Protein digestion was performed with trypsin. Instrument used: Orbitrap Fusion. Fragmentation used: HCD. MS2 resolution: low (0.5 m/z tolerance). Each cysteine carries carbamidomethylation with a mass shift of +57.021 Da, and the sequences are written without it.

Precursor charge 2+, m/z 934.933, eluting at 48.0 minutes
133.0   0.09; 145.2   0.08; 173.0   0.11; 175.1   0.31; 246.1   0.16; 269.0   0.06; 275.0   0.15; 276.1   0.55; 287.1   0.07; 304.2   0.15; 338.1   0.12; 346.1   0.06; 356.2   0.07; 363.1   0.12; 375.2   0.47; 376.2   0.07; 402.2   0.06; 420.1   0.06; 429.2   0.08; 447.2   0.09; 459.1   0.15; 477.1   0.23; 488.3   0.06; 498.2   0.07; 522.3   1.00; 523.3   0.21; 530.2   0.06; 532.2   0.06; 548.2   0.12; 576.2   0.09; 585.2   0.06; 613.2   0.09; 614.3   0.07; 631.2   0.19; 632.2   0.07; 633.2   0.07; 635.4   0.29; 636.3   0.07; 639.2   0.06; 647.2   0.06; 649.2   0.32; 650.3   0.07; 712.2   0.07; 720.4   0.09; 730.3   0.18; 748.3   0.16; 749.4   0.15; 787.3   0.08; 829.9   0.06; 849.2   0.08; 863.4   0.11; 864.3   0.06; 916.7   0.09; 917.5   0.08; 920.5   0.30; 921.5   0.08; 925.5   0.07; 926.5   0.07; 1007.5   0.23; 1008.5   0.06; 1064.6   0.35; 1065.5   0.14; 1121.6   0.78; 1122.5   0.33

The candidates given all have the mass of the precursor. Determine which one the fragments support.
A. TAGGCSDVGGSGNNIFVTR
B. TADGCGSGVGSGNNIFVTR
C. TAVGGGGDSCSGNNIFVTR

Final answer: A, TAGGCSDVGGSGNNIFVTR.

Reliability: secure
Peak labels:
mz,ion
175.1,y1
276.1,y2
375.2,y3
522.3,y4
635.4,y5
749.4,y6
863.4,y7
920.5,y8
1007.5,y9
1064.6,y10
1121.6,y11
173.0,b2
287.1,b4
447.2,b5
649.2,b7
748.3,b8
269.0,b4-18
429.2,b5-18
631.2,b7-18
730.3,b8-18
787.3,b9-18
145.2,a2
720.4,a8
376.2,y3+i
523.3,y4+i
636.3,y5+i
650.3,b7+i
864.3,y7+i
921.5,y8+i
1008.5,y9+i
1065.5,y10+i
1122.5,y11+i